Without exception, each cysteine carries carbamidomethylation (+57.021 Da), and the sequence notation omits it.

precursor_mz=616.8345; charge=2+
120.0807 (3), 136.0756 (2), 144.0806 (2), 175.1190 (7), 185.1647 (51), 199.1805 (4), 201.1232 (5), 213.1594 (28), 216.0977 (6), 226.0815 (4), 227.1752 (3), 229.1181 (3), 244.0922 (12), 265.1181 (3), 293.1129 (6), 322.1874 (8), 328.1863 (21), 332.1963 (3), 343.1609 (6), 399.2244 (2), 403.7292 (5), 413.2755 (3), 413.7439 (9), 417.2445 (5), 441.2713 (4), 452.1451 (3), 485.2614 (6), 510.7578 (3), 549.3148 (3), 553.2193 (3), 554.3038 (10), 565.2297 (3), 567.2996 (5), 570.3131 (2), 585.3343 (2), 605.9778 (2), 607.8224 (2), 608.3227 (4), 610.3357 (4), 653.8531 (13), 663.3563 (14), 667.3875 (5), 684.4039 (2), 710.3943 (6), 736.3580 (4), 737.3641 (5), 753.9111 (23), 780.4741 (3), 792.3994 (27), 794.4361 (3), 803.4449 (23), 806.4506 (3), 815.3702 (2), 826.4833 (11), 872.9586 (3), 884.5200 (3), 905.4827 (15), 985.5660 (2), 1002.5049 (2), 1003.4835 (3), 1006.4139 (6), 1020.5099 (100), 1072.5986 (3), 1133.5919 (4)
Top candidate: VIDLENNLFR
Probability: 0.99
Chemical formula: C55H89N15O17
Calculated mass: 1231.6561 Da
Precursor error: -1.3 ppm
Matched intensity: 62%
Peak labels:
ion	m/z
imm(F)	120.08
y1	175.12
a2	185.16
internal ID-CO	201.12
b2	213.16
internal EN-CO	216.10
internal EN-H2O	226.08
internal ID	229.12
internal EN	244.09
y2	322.19
b3	328.19
a4	413.28
b4	441.27
y8^2+	510.76
y4	549.31
y9^2+	567.30
b5	570.31
p-NH3^2+	608.32
y5	663.36
y6	792.40
y7	905.48
y8-H2O	1002.50
y8-NH3	1003.48
y8	1020.51
y9	1133.59

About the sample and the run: Recorded for this sample: run type: standard. The fragments were produced by HCD. Origin: chemical peptide synthesis.